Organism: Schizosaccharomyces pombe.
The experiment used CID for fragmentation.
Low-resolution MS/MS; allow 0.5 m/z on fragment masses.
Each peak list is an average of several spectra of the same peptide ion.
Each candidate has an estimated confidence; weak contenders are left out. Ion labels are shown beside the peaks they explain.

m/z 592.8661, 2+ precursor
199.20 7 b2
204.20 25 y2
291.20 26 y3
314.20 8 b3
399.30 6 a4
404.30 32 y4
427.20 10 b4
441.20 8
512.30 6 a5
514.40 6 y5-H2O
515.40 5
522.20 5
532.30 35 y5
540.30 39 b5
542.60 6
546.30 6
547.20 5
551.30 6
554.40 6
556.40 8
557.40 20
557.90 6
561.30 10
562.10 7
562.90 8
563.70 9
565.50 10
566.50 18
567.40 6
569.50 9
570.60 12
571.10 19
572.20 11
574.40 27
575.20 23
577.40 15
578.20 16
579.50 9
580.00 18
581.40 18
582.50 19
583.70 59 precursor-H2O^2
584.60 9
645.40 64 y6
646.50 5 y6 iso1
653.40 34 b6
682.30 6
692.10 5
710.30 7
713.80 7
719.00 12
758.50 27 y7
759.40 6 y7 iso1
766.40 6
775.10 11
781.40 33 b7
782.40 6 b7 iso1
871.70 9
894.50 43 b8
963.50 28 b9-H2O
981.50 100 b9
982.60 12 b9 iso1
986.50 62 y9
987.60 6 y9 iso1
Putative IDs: {"VVDLLLQLSGK": 0.99}
Modifications: none
Monoisotopic mass: 1183.7176 Da
Explained intensity: 62%
Source protein: rDNA transcriptional regulator pol5 (pol5, O60094)
Residues: 131-141
Taxon: Schizosaccharomyces pombe